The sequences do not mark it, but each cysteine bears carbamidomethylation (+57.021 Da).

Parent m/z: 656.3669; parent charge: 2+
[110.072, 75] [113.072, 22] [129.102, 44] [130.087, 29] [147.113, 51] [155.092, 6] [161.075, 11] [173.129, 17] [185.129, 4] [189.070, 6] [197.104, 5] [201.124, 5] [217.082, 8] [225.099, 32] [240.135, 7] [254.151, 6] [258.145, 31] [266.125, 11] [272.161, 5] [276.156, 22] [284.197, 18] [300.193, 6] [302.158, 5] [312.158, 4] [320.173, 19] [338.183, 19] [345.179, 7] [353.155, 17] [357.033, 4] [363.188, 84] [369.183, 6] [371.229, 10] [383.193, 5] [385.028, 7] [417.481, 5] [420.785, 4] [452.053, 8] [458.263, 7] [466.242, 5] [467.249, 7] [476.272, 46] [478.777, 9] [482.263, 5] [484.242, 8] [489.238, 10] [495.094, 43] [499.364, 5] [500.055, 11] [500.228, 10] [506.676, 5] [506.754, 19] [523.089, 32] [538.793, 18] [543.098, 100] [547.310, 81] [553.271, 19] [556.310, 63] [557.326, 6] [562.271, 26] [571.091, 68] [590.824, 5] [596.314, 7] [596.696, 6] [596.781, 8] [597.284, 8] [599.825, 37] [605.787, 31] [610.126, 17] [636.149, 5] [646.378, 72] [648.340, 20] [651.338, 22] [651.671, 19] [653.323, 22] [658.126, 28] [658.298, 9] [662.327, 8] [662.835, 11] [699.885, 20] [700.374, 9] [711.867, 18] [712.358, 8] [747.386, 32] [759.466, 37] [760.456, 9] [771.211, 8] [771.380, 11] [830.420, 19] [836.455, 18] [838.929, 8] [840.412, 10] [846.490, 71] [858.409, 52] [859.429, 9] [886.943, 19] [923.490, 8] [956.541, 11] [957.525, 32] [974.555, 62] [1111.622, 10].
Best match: LSHQSLVALSEK (confidence 99%)
PTMs: none
Formula: C57H98N16O19
Monoisotopic mass: 1310.7194 Da
Mass error: -0.1 ppm
Organism: Homo sapiens
Observed mass: 1310.719 Da
Order not fixed by the main ion series: none
Peak identities: H immonium = 110.072, y1-H2O+ = 129.102, y1-NH3+ = 130.087, y1+ = 147.113, a2+ = 173.129, internal-AL = 185.129, internal-SH-CO = 197.104, b2+ = 201.124, internal-SE = 217.082, internal-SH = 225.099, internal-ALS-H2O = 254.151, y2-H2O+ = 258.145, internal-HQ = 266.125, internal-ALS = 272.161, y2+ = 276.156, internal-LVA = 284.197, internal-SLV = 300.193, b3-H2O+ = 320.173, b3+ = 338.183, y3-H2O+ = 345.179, internal-SHQ = 353.155, y3+ = 363.188, y7-H2O++ = 371.229, y4-H2O+ = 458.263, b4+ = 466.242, y4+ = 476.272, y9-H2O++ = 478.777, y5+ = 547.310, b5+ = 553.271, y10++ = 556.310, y11-H2O++ = 590.824, y11++ = 599.825, y6+ = 646.378, y7+ = 759.466, y8+ = 846.490, y9-H2O+ = 956.541, y9-NH3+ = 957.525, y9+ = 974.555, y10+ = 1111.622

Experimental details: The sample was prepared from Homo sapiens. Frag. method: HCD.